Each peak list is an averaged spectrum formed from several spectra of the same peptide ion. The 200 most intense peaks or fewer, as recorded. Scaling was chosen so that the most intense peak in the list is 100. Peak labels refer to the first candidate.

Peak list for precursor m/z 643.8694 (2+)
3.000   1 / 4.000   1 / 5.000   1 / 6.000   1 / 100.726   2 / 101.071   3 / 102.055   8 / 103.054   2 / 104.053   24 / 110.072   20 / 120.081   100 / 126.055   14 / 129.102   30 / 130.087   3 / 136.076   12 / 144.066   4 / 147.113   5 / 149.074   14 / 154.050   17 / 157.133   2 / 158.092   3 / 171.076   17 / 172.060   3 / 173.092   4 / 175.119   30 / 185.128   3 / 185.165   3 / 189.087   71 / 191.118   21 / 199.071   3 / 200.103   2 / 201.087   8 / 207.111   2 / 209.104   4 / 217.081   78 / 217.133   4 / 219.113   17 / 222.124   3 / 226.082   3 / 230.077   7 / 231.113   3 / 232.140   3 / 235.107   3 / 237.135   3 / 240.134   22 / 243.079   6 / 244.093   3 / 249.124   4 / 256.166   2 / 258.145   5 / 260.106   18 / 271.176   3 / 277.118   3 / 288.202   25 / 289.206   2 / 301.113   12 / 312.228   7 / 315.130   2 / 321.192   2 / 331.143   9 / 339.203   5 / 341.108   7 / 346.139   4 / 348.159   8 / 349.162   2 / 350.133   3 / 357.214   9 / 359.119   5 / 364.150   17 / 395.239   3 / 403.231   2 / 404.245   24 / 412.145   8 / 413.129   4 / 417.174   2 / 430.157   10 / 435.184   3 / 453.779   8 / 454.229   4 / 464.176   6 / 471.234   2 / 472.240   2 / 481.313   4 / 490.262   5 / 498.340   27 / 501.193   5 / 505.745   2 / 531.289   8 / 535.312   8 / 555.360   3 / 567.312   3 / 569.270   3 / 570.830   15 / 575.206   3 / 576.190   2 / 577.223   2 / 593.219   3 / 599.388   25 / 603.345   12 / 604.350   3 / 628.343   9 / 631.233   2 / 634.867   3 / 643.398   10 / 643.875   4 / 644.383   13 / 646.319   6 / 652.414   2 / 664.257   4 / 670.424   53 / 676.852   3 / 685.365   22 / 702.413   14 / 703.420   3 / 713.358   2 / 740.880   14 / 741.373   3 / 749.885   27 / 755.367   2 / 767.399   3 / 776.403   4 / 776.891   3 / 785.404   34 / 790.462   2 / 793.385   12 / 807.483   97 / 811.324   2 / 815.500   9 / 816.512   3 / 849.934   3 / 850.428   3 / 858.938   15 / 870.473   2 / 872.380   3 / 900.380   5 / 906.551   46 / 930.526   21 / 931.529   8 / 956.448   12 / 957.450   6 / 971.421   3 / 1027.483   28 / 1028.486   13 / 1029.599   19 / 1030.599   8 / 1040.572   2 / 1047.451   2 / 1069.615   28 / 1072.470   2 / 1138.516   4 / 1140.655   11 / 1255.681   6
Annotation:
102.06  a1
158.09  y1-NH3
175.12  y1
240.13  b2-H2O
258.15  b2
271.18  y2-NH3
288.20  y2
289.21  y2 13C
339.20  b3-H2O
357.21  b3
403.23  y3
454.23  b4-H2O
472.24  b4
490.26  y4
567.31  b5-H2O
570.83  y10-NH3 2+
603.35  y5
604.35  y5 13C
634.87  precursor-H2O 2+
643.88  precursor 2+
702.41  y6
703.42  y6 13C
815.50  y7
816.51  y7 13C
930.53  y8
931.53  y8 13C
1029.60  y9
1030.60  y9 13C
1140.66  y10-NH3
Top candidate: EKVDLVISDLR
Posterior probability: 99%
Could also be: none found
PTMs: none
Molecular formula: C56H99N15O19
Bonds covered: 9 of 10
Source protein: Transcriptional regulatory protein GlrR (glrR, P0AFU4)
Location: 48-58
Stretches of unproven order: E1-K2

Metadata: The sample was obtained from Escherichia coli. Precursors were fragmented using HCD.